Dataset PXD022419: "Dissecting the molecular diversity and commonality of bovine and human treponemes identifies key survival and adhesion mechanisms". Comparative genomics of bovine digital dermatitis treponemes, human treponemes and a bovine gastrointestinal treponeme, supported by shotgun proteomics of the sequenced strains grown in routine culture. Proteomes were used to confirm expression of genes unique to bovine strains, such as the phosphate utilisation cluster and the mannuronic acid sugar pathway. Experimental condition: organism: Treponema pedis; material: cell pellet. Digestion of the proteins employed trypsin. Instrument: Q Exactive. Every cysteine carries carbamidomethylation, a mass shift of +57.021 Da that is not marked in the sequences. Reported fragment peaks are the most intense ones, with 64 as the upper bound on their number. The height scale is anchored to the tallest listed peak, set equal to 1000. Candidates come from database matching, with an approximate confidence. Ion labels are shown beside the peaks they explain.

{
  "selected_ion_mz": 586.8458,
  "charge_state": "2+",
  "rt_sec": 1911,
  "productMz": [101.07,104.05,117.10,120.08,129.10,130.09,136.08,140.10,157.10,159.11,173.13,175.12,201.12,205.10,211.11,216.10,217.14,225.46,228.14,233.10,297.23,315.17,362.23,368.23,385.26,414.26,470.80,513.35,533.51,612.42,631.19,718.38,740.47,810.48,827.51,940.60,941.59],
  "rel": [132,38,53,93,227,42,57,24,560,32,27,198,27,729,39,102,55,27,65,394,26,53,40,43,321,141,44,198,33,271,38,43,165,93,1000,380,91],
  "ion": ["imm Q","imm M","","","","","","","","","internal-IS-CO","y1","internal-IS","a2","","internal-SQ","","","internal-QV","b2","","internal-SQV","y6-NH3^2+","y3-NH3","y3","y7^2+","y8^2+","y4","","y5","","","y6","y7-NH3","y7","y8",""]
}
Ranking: {"TMISQVKPIR": "secure, 99%"}
Elemental formula: C51H93N15O14S
Theoretical neutral mass: 1171.6747 Da
Error: +2.0 ppm
Matched intensity: 76%
Backbone bonds with an ion: 7 of 9
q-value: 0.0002
Measured neutral mass: 1171.677 Da
Order not fixed by the main ion series: T1-M2, P8-I9